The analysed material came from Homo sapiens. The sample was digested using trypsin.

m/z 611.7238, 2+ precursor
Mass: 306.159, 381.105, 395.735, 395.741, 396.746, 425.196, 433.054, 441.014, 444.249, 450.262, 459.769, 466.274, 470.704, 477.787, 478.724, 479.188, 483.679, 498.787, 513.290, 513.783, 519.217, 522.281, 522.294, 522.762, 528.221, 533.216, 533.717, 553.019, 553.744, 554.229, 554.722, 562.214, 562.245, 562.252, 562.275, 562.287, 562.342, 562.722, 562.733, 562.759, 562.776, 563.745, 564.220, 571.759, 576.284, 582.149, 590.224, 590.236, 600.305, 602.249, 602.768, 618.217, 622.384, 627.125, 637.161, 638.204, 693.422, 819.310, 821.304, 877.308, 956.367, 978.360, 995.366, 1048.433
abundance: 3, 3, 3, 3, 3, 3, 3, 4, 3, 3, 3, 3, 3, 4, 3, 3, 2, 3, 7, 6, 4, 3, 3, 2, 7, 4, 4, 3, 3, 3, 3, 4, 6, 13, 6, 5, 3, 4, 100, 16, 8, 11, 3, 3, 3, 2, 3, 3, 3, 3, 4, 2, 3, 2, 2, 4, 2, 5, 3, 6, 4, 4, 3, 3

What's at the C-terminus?
Lysine [K].

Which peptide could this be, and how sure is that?
1. S[Phospho]VHY[Phospho]C[Carbamidomethyl]PATK (99%)

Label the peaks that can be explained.
- y5, 576.28
- y6 +Y[Phospho], 819.31
- y7 +H, 956.37
- y8^2 +V, 528.22
- y8-H2O^2, 519.22
- b3-H3PO4, 306.16
- b7-H3PO4, 877.31
- b8-H3PO4, 978.36
- precursor-H3PO4^2, 562.73

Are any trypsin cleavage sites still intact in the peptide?
Zero.

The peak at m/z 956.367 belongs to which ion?
The ion at m/z 956.367 is y7, corresponding to the last 7 residues (HYCPATK), charge 1+.